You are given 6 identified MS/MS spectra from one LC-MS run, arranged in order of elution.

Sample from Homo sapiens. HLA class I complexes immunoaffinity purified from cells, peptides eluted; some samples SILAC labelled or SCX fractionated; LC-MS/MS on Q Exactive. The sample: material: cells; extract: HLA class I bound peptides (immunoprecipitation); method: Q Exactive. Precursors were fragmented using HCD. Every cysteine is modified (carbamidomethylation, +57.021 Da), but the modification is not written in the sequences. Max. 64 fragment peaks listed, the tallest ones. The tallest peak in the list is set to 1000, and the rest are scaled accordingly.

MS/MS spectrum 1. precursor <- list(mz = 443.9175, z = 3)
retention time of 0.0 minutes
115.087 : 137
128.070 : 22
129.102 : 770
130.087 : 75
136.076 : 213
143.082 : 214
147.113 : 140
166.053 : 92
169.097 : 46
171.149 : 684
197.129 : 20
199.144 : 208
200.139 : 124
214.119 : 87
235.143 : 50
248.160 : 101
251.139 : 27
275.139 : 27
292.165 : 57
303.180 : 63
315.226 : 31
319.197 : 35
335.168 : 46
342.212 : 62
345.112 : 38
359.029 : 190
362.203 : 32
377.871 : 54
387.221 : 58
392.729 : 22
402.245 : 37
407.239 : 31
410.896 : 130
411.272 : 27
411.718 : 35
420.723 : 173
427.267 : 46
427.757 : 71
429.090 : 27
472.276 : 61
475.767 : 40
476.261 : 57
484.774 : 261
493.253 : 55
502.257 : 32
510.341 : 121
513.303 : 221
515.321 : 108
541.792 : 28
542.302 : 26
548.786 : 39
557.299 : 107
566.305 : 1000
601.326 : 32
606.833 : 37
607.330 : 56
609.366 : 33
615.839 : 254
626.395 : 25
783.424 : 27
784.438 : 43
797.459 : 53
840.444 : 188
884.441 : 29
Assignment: VVYKGGRHANTK, 0.90
Mods: none; Precursor error: -0.5 ppm; Bond coverage: 8 of 11; Precursor neutral mass: 1328.731 Da; Residues the ladder does not order: G6-A9
Fragment annotation: y1-H2O 129.10, y1-NH3 130.09, immonium Y 136.08, y1 147.11, a2 171.15, b2 199.14, y2 248.16, internal YK 292.17, b3 362.20, y10^3 377.87, y11^3 410.90, y8-H2O^2 411.72, y8^2 420.72, b9-H2O^2 475.77, b9-NH3^2 476.26, b9^2 484.77, b10^2 541.79, y10-H2O^2 557.30, y10^2 566.31, y11-H2O^2 606.83, y11-NH3^2 607.33, y11^2 615.84, y7 783.42, y8 840.44

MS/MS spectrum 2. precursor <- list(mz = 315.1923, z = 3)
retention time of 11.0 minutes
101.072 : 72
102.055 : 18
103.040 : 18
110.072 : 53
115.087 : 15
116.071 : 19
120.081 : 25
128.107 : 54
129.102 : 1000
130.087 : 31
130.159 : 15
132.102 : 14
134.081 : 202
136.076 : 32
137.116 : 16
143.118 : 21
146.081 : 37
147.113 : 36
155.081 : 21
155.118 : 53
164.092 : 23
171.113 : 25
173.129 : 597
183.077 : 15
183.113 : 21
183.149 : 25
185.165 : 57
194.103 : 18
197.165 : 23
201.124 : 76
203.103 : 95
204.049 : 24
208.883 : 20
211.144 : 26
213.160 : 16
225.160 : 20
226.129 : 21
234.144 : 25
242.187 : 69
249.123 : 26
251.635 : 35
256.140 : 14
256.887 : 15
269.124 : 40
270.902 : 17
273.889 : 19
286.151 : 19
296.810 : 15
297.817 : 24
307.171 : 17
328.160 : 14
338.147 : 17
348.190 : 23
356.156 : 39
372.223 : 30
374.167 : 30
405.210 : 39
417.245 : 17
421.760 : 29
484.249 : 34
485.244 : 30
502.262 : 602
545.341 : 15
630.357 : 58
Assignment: TVLKPGNSK, 0.99
Mods: none; Precursor error: +5.5 ppm; Bond coverage: 8 of 8; Precursor neutral mass: 942.555 Da; Residues the ladder does not order: none
Fragment annotation: y1-H2O 129.10, y1-NH3 130.09, y1 147.11, internal PG 155.08, a2 173.13, b2-H2O 183.11, internal VL-CO 185.17, y4-H2O^2 194.10, b2 201.12, internal VL 213.16, y2 234.14, internal LK 242.19, y5^2 251.64, internal PGN 269.12, y6-NH3^2 307.17, y3 348.19, internal PGNS 356.16, y7^2 372.22, y4 405.21, y8^2 421.76, y5-H2O 484.25, y5 502.26, y6 630.36

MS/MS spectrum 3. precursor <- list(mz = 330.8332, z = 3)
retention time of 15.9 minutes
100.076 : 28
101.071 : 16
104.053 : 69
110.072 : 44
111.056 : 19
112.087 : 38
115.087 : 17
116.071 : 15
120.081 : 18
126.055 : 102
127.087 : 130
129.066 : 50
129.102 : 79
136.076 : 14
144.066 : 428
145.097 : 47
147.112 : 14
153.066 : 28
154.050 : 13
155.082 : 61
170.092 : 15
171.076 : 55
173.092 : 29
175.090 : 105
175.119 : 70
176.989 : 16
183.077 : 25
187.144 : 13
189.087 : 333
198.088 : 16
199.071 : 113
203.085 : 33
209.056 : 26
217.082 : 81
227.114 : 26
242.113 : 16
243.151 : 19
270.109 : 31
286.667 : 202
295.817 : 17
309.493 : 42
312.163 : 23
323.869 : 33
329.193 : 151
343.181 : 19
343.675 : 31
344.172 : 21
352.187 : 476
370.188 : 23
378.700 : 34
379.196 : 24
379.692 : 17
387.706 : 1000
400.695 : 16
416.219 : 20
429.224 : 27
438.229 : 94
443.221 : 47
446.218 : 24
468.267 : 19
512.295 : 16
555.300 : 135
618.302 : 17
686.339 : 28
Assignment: DTAMSRPGR, 0.99
Mods: none; Precursor error: +6.6 ppm; Bond coverage: 7 of 8; Precursor neutral mass: 989.478 Da; Residues the ladder does not order: P7-G8
Fragment annotation: immonium M 104.05, immonium R-NH3 112.09, internal PG-CO 127.09, internal TA-CO 145.10, internal PG 155.08, internal TA 173.09, internal AM-CO 175.09, y1 175.12, a2 189.09, b2-H2O 199.07, internal AM 203.09, b2 217.08, y4^2 243.15, b3-H2O 270.11, y5^2 286.67, y3-NH3 312.16, y3 329.19, y6-H2O^2 343.18, y6-NH3^2 343.68, y6^2 352.19, y7-H2O^2 378.70, y7-NH3^2 379.20, y7^2 387.71, y8-H2O^2 429.22, y8^2 438.23, internal AMSR 446.22, y4-NH3 468.27, y5-NH3 555.30, y6-NH3 686.34

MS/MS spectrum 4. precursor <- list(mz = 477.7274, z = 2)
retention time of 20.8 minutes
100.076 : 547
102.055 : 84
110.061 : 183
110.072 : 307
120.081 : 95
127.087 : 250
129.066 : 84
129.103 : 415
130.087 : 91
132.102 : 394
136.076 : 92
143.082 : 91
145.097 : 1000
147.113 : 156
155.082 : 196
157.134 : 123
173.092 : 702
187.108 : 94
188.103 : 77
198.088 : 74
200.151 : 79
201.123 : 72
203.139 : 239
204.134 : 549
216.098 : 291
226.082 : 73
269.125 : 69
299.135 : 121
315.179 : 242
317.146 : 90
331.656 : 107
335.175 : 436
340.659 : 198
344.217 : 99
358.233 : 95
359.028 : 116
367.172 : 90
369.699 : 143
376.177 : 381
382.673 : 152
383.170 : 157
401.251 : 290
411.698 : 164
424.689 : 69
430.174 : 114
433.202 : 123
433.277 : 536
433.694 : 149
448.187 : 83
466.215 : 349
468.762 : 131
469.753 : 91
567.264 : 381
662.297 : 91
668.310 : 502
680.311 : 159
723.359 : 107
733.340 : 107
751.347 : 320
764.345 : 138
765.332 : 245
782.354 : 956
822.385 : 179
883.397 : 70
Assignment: ATNTTMMGK, 0.99
Mods: none; Precursor error: +9.6 ppm; Bond coverage: 8 of 8; Precursor neutral mass: 953.440 Da; Residues the ladder does not order: none
Fragment annotation: y1-H2O 129.10, y1-NH3 130.09, a2 145.10, y1 147.11, b2-H2O 155.08, b2 173.09, y2-NH3 187.11, internal TN-CO 188.10, internal TN-H2O 198.09, y2 204.13, internal TN 216.10, b3-H2O 269.13, internal TNT-H2O 299.14, internal TNT 317.15, y3 335.18, y7-H2O^2 382.67, y7-NH3^2 383.17, y8-H2O^2 433.20, y8-NH3^2 433.69, internal NTTM 448.19, y4 466.22, y5 567.26, y6 668.31, y7-H2O 764.35, y7-NH3 765.33, y7 782.35, y8 883.40

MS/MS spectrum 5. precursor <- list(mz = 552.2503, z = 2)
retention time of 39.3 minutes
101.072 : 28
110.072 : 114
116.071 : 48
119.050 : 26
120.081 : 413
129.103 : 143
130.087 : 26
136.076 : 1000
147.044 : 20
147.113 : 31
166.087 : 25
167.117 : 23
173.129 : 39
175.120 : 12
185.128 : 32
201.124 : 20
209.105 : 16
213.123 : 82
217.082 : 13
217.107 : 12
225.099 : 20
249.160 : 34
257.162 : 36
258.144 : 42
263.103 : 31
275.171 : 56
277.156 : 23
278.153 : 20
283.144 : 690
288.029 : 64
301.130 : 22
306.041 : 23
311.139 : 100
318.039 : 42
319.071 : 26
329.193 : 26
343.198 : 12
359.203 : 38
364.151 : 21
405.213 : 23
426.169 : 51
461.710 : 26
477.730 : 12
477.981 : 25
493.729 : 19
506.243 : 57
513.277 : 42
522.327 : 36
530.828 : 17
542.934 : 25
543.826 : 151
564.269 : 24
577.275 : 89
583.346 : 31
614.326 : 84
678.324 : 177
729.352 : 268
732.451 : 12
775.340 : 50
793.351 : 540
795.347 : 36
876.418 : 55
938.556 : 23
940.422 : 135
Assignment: YFDTAM(+15.99)SRP, 0.99
Mods: oxidation on M6; Precursor error: +9.7 ppm; Bond coverage: 7 of 8; Precursor neutral mass: 1102.486 Da; Residues the ladder does not order: S7-R8
Fragment annotation: y1 116.07, immonium F 120.08, immonium Y 136.08, internal DT 217.08, internal FD 263.10, a2 283.14, b2 311.14, y3 359.20, internal FDT 364.15, b3 426.17, y8-H2O^2 461.71, y4 506.24, y5-CH4SO 513.28, y5 577.28, y6-CH4SO 614.33, y6 678.32, y7-CH4SO 729.35, y7-H2O 775.34, y7 793.35, y8-CH4SO 876.42, y8 940.42

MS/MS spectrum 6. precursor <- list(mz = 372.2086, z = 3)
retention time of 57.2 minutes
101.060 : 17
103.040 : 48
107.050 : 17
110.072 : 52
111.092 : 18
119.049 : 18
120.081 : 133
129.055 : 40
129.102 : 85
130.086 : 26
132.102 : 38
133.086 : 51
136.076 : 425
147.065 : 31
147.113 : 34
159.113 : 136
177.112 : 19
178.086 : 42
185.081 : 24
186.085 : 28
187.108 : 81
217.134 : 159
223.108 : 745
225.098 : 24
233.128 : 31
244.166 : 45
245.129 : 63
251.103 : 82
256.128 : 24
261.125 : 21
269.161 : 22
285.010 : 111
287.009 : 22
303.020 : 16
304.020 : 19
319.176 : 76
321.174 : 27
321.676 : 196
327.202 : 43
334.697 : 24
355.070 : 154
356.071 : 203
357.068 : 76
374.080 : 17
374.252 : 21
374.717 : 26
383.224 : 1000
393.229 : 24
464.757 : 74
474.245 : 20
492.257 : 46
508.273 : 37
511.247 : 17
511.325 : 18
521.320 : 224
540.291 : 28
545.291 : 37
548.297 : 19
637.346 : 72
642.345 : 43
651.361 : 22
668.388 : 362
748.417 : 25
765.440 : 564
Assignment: VSYPFFRAK, 0.99
Mods: none; Precursor error: +6.1 ppm; Bond coverage: 7 of 8; Precursor neutral mass: 1113.604 Da; Residues the ladder does not order: R7-A8
Fragment annotation: immonium F 120.08, y1-H2O 129.10, y1-NH3 130.09, immonium Y 136.08, y1 147.11, a2 159.11, b2 187.11, internal PF-CO 217.13, internal SY-CO 223.11, internal YP-CO 233.13, internal PF 245.13, internal SY 251.10, internal YP 261.13, y5^2 334.70, y3 374.25, y6^2 383.22, y7^2 464.76, y8^2 508.27, y4 521.32, internal PFFR 548.30, y5-NH3 651.36, y5 668.39, y6-NH3 748.42, y6 765.44